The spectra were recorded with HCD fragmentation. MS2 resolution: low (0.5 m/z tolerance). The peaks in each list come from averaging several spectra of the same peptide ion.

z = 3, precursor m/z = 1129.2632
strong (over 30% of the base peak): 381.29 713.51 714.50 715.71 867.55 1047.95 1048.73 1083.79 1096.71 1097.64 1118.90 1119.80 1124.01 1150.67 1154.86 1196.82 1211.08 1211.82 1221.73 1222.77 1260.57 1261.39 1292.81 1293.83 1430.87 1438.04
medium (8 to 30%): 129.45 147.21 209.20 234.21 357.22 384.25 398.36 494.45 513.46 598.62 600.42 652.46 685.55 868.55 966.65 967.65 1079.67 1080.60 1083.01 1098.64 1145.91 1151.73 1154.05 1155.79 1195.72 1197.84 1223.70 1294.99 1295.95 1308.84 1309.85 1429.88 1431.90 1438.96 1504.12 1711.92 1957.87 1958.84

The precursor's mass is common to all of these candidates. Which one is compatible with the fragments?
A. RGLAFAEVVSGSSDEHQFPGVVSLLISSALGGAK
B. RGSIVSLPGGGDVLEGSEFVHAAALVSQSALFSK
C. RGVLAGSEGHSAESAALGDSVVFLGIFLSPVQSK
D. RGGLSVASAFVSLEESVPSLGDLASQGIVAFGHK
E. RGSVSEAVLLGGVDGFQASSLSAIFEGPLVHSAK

Best fit: B

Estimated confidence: 0.99
Ions assigned: 713.51 is b7 | 1118.90 is b23^2+ | 1047.95 is b21^2+ | 1211.08 is b25^2+ | 715.71 is y14^2+ | 1260.57 is b26^2+ or y25^2+ | 1293.83 is y13 M+1 | 1292.81 is y13 | 714.50 is b7 M+1 | 867.55 is y8 or b9 | 1221.73 is y12 | 381.29 is y3 | 1222.77 is y12 M+1 | 1150.67 is y11 | 234.21 is y2 | 1083.01 is b22^2+ | 1429.88 is y14 | 1195.72 is b13 | 494.45 is y4 | 685.55 is a7 | 1308.84 is b14 | 1154.05 is b24^2+ | 1151.73 is y11 M+1 | 966.65 is y9 | 1079.67 is y10 | 1145.91 is y22^2+ | 357.22 is b7^2+ | 598.62 is b13^2+ | 652.46 is y6 | 1309.85 is b14 M+1 | 147.21 is y1 | 513.46 is b5 | 600.42 is b6